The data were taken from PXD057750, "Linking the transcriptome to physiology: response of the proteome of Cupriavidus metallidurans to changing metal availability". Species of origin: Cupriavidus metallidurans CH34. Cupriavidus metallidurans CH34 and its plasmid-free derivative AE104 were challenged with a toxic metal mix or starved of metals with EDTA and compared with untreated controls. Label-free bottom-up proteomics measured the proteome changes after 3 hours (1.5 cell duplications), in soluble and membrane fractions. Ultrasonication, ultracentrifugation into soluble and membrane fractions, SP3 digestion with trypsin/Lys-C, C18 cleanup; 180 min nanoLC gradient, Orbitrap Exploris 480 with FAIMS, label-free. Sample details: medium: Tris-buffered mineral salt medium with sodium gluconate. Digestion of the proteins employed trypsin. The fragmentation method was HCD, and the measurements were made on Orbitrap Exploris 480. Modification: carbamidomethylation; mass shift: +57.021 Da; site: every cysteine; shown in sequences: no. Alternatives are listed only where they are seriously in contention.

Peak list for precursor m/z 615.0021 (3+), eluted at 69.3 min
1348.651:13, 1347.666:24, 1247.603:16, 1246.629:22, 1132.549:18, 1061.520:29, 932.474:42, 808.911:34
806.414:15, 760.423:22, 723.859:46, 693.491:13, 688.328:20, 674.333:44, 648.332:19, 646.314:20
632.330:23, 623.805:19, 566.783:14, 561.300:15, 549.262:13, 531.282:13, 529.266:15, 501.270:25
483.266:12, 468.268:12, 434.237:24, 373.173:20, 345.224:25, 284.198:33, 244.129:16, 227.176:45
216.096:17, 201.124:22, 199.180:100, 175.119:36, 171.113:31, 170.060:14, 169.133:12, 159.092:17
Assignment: LLGIVTNAEGDKATDVAR - very high, 99%
Elemental formula: C78H135N23O28; Intensity explained: 68%; Backbone bonds with an ion: 13 of 17; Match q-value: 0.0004; Source protein: BON domain-containing protein (Rmet_3428, Q1LHS6); Residues: 174-191; Protein's organism: Cupriavidus metallidurans; Specificity: one end was not made by the enzyme; Order not fixed by the main ion series: G10-D11, T14-D15, V16-A17
Peak assignments:
1348.651:13 (none), 1347.666:24 (y13), 1247.603:16 (none), 1246.629:22 (none), 1132.549:18 (y11), 1061.520:29 (y10), 932.474:42 (y9), 808.911:34 (y16 2+)
806.414:15 (none), 760.423:22 (y7), 723.859:46 (y14 2+), 693.491:13 (none), 688.328:20 (none), 674.333:44 (y13 2+), 648.332:19 (none), 646.314:20 (none)
632.330:23 (y6), 623.805:19 (y12 2+), 566.783:14 (y11 2+), 561.300:15 (y5), 549.262:13 (none), 531.282:13 (none), 529.266:15 (none), 501.270:25 (none)
483.266:12 (none), 468.268:12 (none), 434.237:24 (none), 373.173:20 (none), 345.224:25 (y3), 284.198:33 (b3), 244.129:16 (int(DK)), 227.176:45 (b2)
216.096:17 (int(TN)), 201.124:22 (int(VT)), 199.180:100 (a2), 175.119:36 (y1), 171.113:31 (int(LG)), 170.060:14 (none), 169.133:12 (none), 159.092:17 (none)